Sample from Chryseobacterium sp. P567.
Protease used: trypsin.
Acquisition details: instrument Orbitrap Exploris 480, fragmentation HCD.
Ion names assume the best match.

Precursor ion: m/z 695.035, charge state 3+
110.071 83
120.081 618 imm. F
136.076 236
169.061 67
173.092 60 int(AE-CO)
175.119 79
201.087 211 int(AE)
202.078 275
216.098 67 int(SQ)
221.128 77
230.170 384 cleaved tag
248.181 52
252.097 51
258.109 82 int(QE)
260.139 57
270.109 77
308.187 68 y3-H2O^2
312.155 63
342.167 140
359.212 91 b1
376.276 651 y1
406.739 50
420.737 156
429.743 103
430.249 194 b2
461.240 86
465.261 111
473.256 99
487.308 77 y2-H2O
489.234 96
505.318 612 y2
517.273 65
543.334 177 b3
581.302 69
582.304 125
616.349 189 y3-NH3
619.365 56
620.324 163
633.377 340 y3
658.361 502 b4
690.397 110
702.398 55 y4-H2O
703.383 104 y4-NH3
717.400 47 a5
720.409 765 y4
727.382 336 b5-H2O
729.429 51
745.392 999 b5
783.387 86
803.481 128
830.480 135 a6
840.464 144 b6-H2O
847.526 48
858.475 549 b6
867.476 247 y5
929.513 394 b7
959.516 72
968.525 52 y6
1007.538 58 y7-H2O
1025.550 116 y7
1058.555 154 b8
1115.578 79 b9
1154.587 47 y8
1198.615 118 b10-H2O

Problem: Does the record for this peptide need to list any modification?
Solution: Yes, it bears a TMT 6/10/11-plex tag on the N-terminus and a TMT 6/10/11-plex tag on K15.

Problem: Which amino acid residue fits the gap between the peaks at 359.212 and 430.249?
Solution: With a residue mass of 71.037, alanine (A) matches the gap of 71.037.

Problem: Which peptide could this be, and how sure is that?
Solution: [TMT6plex]-EAIDSIAEGTFSQEK[TMT6plex] (secure)

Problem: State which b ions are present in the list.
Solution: b1, b2, b3, b4, b5, b6, b7, b8 and b9.